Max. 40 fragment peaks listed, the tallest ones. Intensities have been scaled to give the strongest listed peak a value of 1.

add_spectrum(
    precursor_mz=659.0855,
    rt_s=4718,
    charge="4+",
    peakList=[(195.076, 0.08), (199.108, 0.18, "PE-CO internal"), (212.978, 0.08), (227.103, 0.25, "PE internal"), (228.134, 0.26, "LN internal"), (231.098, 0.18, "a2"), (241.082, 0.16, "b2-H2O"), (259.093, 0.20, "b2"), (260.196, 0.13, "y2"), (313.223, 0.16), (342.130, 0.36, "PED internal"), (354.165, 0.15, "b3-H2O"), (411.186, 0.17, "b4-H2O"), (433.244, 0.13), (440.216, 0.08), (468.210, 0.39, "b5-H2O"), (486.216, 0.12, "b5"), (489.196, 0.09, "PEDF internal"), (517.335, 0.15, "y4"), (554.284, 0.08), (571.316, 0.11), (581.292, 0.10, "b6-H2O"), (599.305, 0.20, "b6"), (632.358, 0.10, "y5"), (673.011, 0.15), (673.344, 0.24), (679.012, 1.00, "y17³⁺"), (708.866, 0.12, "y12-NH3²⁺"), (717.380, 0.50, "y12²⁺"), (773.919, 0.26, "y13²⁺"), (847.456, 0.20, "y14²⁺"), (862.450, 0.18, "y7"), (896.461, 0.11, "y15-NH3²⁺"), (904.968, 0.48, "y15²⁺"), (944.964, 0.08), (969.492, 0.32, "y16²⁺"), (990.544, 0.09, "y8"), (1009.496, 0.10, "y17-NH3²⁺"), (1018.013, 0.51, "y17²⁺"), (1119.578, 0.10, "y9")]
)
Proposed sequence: EELGGLPEDFLNSLEKTEDEKLK
Posterior probability: 99%
Calculated mass: 2632.3120 Da; Precursor mass error: +0.4 ppm; Intensity explained: 86%; Bond coverage: 14 of 22; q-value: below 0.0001; Source protein: Thimet oligopeptidase (THOP1, Q1JPJ8); Neutral mass: 2632.313 Da; Order taken from the database: L3-G5, N12-L14, T17-E18, E20-K21, L22-K23

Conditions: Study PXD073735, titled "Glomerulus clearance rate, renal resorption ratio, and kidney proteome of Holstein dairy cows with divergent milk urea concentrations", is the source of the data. Sample from Bos taurus. Protein cleavage by trypsin. The instrument was Q Exactive HF.